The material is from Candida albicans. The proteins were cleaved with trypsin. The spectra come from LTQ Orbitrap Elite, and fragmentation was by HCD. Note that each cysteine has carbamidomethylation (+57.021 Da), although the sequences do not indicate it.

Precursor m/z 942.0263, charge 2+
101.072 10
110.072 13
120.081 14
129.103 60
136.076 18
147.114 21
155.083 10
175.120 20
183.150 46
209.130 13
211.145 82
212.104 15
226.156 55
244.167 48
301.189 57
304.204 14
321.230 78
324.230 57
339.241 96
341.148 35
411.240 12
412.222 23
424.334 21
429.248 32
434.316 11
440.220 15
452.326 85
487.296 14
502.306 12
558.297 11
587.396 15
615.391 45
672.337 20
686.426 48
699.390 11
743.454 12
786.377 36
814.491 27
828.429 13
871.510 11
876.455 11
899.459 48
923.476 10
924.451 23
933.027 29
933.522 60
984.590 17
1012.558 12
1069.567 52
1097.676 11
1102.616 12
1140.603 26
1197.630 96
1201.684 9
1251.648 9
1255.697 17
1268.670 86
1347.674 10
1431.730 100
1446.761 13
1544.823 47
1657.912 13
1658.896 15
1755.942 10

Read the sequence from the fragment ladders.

The neutral mass is 1882.038 Da for the 2+ precursor at m/z 942.0263.

y series from the C-terminal end, starting value H2O + H+ (19.018):
y1 147.114: +128.096 = K
y2 244.167: +97.053 = P
y3 301.189: +57.022 = G
y4 429.248: +128.059 = Q
y5 558.297: +129.049 = E
y6 672.337: +114.040 = N
y7 786.377: +114.040 = N
y8 899.459: +113.082 = L/I
y9 1012.558: +113.099 = L/I
y10 1069.567: +57.009 = G
y11 1140.603: +71.036 = A
y12 1197.630: +57.027 = G
y13 1268.670: +71.040 = A
y14 1431.730: +163.060 = Y
y15 1544.823: +113.093 = L/I
y16 1657.912: +113.089 = L/I
Final y -> MH+: 225.13 = perhaps K + P (order unknown)

b series | from N-terminus | start H+ (1.007):
b2 226.156: +225.149 = perhaps K + P (order unknown)
b3 339.241: +113.085 = L/I
b4 452.326: +113.085 = L/I
b5 615.391: +163.065 = Y
b6 686.426: +71.035 = A
b7 743.454: +57.028 = G
b8 814.491: +71.037 = A
b9 871.510: +57.019 = G
b10 984.590: +113.080 = L/I
b11 1097.676: +113.086 = L/I

Reading, N- to C-terminus: [225.149]LLYAGAGLLNNEQGPK (unresolved stretches are given as masses). Each L may be isoleucine.

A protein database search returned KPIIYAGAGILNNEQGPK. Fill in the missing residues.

KP accounts for the 225.149 gap (calc. 225.148).
Its calculated mass is 1882.031 Da, and the precursor gives 1882.038.

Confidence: confident
Matched peaks: 1431.730 y14, 339.241 b3, 1197.630 y12, 1268.670 y13, 452.326 b4, 211.145 int. PI, 321.230 b3-H2O, 933.522 prec-NH3++, 129.103 y1-H2O, 324.230 int. PII, 301.189 y3, 226.156 b2, 1069.567 y10, 899.459 y8, 244.167 y2, 686.426 b6, 1544.823 y15, 183.150 int. PI-CO, 615.391 b5, 786.377 y7, 429.248 y4, 933.027 prec-H2O++, 814.491 b8, 1140.603 y11, 412.222 y4-NH3, 147.114 y1, 424.334 a4, 672.337 y6, 136.076 immonium Y, 984.590 b10, 587.396 a5, 487.296 int. PIIY, 209.130 b2-NH3, 1657.912 y16, 743.454 b7, 1012.558 y9, 411.240 y4-H2O, 558.297 y5, 1097.676 b11, 871.510 b9, 434.316 b4-H2O, 101.072 immonium Q, 155.083 int. GP, 1251.648 y13-NH3